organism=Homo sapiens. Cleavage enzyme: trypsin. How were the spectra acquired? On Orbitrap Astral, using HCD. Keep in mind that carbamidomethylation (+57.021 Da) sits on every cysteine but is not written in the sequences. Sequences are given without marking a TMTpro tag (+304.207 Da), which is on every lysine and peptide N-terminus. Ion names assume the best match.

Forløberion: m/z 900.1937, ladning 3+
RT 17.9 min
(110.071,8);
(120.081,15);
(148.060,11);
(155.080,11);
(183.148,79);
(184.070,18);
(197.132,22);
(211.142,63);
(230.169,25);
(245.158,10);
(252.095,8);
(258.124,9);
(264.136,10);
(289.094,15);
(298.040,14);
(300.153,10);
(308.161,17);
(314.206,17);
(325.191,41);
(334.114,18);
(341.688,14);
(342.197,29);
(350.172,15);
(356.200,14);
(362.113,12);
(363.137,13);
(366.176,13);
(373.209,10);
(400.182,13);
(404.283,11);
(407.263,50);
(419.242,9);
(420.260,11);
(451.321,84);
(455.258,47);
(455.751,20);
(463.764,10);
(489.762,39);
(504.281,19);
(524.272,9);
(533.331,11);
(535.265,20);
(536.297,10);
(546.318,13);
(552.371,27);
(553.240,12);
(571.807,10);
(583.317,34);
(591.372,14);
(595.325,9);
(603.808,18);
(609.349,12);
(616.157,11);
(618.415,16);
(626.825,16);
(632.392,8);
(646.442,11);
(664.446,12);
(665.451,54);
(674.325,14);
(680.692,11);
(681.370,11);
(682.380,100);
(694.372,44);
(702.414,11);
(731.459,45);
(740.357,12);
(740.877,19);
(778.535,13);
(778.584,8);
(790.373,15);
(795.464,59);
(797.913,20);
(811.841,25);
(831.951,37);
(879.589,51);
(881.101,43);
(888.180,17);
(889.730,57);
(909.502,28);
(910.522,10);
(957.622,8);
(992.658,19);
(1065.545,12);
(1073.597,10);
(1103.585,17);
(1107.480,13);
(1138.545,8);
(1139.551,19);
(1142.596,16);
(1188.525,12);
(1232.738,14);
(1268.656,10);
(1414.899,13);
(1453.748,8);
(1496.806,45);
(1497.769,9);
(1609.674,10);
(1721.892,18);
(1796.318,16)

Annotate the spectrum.
m/z 314.21: SIL internal
m/z 362.11: NCS internal
m/z 451.32: y(1)
m/z 552.37: y(2)
m/z 665.45: y(3)
m/z 682.38: b(3)
m/z 778.54: y(4)
m/z 795.46: b(4)
m/z 879.59: y(5)
m/z 909.50: b(5)
m/z 992.66: y(6)
m/z 1138.55: b(7)-H2O
m/z 1139.55: b(7)-NH3

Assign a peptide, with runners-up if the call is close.
DYVLNCSILNPLLTLLTK (99%)

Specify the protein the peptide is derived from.
Importin subunit alpha-7 (KPNA6, O60684), residues 203 to 220.